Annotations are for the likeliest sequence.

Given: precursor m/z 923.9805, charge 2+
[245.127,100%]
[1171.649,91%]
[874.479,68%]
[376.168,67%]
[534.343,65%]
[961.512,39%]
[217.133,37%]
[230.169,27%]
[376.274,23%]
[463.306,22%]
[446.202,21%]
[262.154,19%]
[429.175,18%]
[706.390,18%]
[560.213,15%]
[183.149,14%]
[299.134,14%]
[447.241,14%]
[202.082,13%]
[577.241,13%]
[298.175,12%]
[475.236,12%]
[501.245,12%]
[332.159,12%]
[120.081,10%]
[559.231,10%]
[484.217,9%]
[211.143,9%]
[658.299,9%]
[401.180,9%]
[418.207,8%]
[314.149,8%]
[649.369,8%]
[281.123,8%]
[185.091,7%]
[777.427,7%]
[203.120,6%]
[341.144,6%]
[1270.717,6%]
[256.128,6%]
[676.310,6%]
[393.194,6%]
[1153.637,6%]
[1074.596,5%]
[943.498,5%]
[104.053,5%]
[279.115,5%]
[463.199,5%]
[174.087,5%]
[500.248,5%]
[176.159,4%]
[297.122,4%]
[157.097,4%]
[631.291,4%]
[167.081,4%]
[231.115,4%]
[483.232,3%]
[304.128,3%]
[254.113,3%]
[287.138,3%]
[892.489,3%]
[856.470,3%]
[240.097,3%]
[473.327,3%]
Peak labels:
y1+ 376.27
y2+ 463.31
y3+ 534.34
y4+ 649.37
y5+ 706.39
y6+ 777.43
y7+ 874.48
y8+ 961.51
y9+ 1074.60
y10+ 1171.65
y11+ 1270.72
b2+ 202.08
b3+ 299.13
b4+ 446.20
b5+ 577.24
b6+ 676.31
y7-H2O+ 856.47
y8-H2O+ 943.50
y10-H2O+ 1153.64
b3-H2O+ 281.12
b4-NH3+ 429.18
b5-H2O+ 559.23
b5-NH3+ 560.21
b6-H2O+ 658.30
a2+ 174.09
a4+ 418.21
int SP-CO 157.10
int SP-H2O 167.08
int PI-CO 183.15
int SP 185.09
int MV-CO 203.12
int PI 211.14
int PF-CO 217.13
int MV 231.12
int PF 245.13
int SPA 256.13
int FM 279.12
int PIS 298.18
int SPF-H2O 314.15
int SPF 332.16
int PAGD 341.14
int PFM 376.17
int SPFM 463.20
int PFMV 475.24
immonium M 104.05
immonium F 120.08
whole tag 230.17
Best hit: NSPFMVPISPAGDASK[TMT6plex]
ID confidence: 99%
Chemical formula: C79[13C]4H132N19[15N]O25S; Precursor mass error: -1.8 ppm; Matched intensity: 89%; Protein's organism: Nematostella vectensis; Precursor neutral mass: 1845.946 Da; Order taken from the database: N1-S2

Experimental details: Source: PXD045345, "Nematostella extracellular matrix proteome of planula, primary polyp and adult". The analysed material came from Nematostella vectensis. enzyme=trypsin. The instrument used was Q Exactive.